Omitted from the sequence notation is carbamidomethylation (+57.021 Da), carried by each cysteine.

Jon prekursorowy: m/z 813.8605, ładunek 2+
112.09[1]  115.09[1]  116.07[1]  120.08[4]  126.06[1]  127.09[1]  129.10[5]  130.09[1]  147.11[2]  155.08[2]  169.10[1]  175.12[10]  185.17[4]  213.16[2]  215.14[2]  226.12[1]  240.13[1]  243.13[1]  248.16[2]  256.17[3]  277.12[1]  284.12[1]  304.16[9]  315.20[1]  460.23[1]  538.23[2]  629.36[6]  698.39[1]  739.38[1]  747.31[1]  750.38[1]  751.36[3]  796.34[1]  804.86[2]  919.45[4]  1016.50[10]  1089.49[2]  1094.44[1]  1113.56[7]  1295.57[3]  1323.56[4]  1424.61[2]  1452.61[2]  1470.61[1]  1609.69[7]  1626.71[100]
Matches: {"AALMESQGQQQEER with a sodium ion in place of a proton (+21.982 Da); the site is not settled": "tentative, 40%", "something unlisted": "tentative, 60%"}
Ions assigned:
- 175.12: y1 +R
- 304.16: y2 +E
- 1089.49: y9
- 256.17: b3 +AAL
- 538.23: b5 +ME(+21.98)
- 1323.56: b12
- 1452.61: b13 +E
- 115.09: a2
- 1295.57: a12
- 1424.61: a13
- 804.86: precursor-H2O^2
- 1626.71: precursor
- 112.09: immonium R-NH3

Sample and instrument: Sample organism: Homo sapiens. Recorded for this sample: strain: HCT116 RAD21-mAID-mClover OsTIR1; material: chromatin-bound protein immunoprecipitate. The sample was digested using trypsin. Recorded on Q Exactive. Where isotope peaks gave a fragment's charge, it was converted to its singly charged m/z.